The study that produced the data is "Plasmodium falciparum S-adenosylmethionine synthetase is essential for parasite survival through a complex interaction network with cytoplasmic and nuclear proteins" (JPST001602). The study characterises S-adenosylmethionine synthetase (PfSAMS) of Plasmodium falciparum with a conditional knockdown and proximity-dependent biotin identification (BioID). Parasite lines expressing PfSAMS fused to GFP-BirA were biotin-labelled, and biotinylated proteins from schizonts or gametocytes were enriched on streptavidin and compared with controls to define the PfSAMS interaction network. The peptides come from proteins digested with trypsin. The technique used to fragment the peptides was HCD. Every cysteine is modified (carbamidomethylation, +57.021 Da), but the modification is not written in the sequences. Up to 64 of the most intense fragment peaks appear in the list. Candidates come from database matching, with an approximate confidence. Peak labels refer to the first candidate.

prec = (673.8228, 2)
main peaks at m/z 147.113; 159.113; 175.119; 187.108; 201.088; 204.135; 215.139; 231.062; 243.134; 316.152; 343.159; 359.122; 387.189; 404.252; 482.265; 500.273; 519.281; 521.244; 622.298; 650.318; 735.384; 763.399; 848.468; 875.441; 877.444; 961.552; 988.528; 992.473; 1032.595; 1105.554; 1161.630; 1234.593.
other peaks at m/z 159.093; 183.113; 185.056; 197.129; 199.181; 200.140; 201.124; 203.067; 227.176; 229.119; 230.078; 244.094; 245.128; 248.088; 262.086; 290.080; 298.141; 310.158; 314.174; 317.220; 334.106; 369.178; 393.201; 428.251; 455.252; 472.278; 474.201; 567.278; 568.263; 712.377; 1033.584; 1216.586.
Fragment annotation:
- y1 +R, 175.119
- y5, 712.377
- y6 +Y, 875.441
- y7 +I, 988.528
- b2 +DD, 231.062
- b3 +Q, 359.122
- a2, 203.067
Call: DDQIYNYFLR
How sure: probable, 90%
Competing matches: none
Elemental formula: C62H87N15O19 | Calculated mass: 1345.6303 Da | Mass error: +0.6 ppm | Explained intensity: 9% | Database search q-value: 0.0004 | Precursor neutral mass: 1345.631 Da
Likely co-fragmented peptide: IEIDNLMDSIGK, 2+, precursor 674.34. Ions: y1 147.113, y2 204.135, b2 243.134, y3 317.220, y4 404.252, y5 519.281, y6 650.318, y7 763.399, y8 877.444, y9 992.473, y10 1105.554, y11 1234.593